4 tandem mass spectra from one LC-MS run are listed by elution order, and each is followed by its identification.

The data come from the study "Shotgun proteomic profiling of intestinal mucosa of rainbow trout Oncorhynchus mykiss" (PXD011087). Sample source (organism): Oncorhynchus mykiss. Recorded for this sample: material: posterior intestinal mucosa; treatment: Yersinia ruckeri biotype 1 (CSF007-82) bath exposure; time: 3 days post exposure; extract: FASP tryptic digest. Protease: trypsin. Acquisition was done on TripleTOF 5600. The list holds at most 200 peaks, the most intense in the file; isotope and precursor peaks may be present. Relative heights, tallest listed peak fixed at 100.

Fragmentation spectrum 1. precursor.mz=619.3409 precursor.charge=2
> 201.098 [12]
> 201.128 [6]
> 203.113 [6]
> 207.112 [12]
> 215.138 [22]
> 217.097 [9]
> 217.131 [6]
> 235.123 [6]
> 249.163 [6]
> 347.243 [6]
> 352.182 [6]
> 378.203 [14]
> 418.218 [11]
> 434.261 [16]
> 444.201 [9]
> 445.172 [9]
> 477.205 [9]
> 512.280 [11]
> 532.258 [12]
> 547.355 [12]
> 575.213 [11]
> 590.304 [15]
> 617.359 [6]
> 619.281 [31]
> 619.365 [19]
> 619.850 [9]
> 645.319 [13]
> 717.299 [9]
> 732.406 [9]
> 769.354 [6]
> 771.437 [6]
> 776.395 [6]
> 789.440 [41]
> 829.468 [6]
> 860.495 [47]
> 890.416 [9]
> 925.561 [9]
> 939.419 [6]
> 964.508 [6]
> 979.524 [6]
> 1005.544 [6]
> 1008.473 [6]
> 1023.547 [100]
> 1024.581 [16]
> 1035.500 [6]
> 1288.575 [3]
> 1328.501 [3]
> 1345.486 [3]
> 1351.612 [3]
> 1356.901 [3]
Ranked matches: {"TIYAGNALSTVK": "90%"}
Measured neutral mass: 1236.667 Da
Assigned peaks:
b2: 215.138
b3: 378.203
y4: 434.261
y10++: 512.280
y5: 547.355
y8-H2O: 771.437
y8: 789.440
y9: 860.495
y10-H2O: 1005.544
y10: 1023.547

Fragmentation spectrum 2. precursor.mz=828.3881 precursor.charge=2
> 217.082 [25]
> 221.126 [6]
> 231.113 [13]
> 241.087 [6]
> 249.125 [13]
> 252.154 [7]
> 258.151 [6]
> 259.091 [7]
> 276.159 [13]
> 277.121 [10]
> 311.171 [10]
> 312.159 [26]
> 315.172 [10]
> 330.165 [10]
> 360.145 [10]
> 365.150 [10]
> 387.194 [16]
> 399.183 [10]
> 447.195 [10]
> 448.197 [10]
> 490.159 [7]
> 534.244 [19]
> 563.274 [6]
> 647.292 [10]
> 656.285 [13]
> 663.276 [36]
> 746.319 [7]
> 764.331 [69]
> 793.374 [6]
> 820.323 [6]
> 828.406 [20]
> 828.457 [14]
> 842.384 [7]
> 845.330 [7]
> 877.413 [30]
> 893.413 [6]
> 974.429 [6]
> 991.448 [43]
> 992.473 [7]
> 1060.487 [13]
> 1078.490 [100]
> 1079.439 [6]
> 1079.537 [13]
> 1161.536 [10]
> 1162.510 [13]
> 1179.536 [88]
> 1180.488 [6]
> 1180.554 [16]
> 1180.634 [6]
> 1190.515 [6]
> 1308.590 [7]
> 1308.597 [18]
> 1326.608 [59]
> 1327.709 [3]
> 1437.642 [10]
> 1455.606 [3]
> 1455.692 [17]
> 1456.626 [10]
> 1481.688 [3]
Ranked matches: {"ISEFTSNLTEEEEK": "99%"}
Measured neutral mass: 1654.762 Da
Assigned peaks:
int(SE): 217.082
int(FT-CO): 221.126
int(FT-H2O): 231.113
int(FT): 249.125
int(EE): 259.091
y2: 276.159
int(EF): 277.121
b3-H2O: 312.159
b3: 330.165
y3-H2O: 387.194
y4: 534.244
y5: 663.276
y6-H2O: 746.319
y6: 764.331
y7: 877.413
y8-NH3: 974.429
y8: 991.448
y9-H2O: 1060.487
y9: 1078.490
y10-H2O: 1161.536
y10-NH3: 1162.510
y10: 1179.536
y11-H2O: 1308.597
y11: 1326.608
y12-H2O: 1437.642

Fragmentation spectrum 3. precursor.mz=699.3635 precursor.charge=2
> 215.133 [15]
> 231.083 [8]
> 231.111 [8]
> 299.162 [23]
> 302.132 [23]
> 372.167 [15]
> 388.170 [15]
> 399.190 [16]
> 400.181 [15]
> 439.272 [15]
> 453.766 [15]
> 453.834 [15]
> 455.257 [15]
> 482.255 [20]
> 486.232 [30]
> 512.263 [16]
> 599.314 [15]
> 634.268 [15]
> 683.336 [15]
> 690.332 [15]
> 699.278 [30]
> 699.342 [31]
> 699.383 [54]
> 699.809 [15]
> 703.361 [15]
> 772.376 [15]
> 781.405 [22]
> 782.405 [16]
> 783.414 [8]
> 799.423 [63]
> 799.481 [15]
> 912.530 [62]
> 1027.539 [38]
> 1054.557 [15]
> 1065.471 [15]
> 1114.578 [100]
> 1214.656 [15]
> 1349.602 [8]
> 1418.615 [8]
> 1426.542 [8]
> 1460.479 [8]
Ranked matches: {"SPVSDLPETPSIR": "90%"}
Measured neutral mass: 1396.712 Da
Assigned peaks:
int(PVSD): 399.190
y4-NH3: 455.257
b6: 599.314
y7-H2O: 781.405
y7-H2O 13C: 782.405
y7-H2O 13C2: 783.414
y7: 799.423
y8: 912.530
y9: 1027.539
y10: 1114.578

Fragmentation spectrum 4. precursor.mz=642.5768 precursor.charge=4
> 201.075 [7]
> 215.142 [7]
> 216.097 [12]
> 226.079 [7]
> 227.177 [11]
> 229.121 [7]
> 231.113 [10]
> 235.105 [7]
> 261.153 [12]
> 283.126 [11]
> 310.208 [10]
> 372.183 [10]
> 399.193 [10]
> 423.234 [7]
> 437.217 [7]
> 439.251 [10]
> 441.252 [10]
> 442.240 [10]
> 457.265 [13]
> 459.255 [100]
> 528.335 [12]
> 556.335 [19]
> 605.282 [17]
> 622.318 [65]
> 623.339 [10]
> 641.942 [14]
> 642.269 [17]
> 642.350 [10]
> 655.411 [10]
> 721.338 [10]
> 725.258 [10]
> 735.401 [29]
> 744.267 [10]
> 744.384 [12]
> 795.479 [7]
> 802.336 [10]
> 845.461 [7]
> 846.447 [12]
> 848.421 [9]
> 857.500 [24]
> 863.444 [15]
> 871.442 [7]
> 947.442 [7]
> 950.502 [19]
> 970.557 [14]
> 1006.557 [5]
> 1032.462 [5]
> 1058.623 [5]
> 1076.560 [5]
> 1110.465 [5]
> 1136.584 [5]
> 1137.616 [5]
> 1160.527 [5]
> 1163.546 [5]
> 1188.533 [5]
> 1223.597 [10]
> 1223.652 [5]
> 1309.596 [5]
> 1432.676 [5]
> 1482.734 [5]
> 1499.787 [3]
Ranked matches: {"LITEVVQNGNEFSWSQLYPTNK": "99%"}
Measured neutral mass: 2566.278 Da
Assigned peaks:
int(SQ): 216.097
b2: 227.177
y2: 261.153
b3-H2O: 310.208
y7-H2O++: 423.234
b4-H2O: 439.251
y4-H2O: 441.252
b4: 457.265
y4: 459.255
a5: 528.335
b5: 556.335
y5-NH3: 605.282
y5: 622.318
b6: 655.411
y6: 735.401
y7-H2O: 845.461
y7-NH3: 846.447
y8: 950.502
y9: 1136.584
y10: 1223.597